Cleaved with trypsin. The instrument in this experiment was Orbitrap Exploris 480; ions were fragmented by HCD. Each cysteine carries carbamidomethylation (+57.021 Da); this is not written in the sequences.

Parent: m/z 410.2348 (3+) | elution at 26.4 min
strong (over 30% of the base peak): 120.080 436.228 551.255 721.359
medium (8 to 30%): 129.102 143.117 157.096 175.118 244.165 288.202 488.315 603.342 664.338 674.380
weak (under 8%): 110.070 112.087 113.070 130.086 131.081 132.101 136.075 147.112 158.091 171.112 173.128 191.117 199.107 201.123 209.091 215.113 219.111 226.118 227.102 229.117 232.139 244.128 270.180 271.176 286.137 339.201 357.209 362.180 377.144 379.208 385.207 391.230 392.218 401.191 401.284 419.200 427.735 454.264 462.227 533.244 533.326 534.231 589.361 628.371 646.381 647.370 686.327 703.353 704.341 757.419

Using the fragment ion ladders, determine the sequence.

Given a precursor m/z of 410.2348 and a charge of 3+, the neutral mass equals 1227.683 Da.

y ions, from the C-terminus, starting at water plus a proton (19.018):
y1 175.118: +156.100 = R
y2 288.202: +113.084 = L/I
y3 401.284: +113.082 = L/I
y4 488.315: +87.031 = S
y5 589.361: +101.046 = T
y6 646.381: +57.020 = G
MH+ minus the last y ion: 582.31 = residues not identified by this step

Reading the b ions from the N-terminus, with a proton (1.007) as the start:
b2 244.128: +243.121 = possibly D + K, or G + W, or R + S
b3 357.209: +113.081 = L/I
b4 454.264: +97.055 = P

From b 454.264, y 646.381 and the neutral mass: 129.05 = E

So far the sequence reads <gap 243.121>LPEGTSLLR, with masses in place of the unread parts. L stands for leucine or isoleucine, which have the same mass.

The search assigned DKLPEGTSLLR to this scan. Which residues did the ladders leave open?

243.121 Da is DK, whose residues add up to 243.122.
The whole peptide comes to 1227.682 Da, against 1227.683 measured.

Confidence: 99%
Fragment assignments: y1 +R = 175.118; y2 +L = 288.202; y3 +L = 401.284; y4 +S = 488.315; y5 +T = 589.361; y6 +G = 646.381; b2 +DK = 244.128; b3 +L = 357.209; b4 +P = 454.264; y1-NH3 = 158.091; y2-NH3 = 271.176; y6-H2O = 628.371; y7-H2O = 757.419; y7-H2O^2+ = 379.208; y8-H2O^2+ = 427.735; b2-H2O = 226.118; b2-NH3 = 227.102; b3-H2O = 339.201; b7-H2O^2+ = 362.180; Imm-R-NH3 = 112.087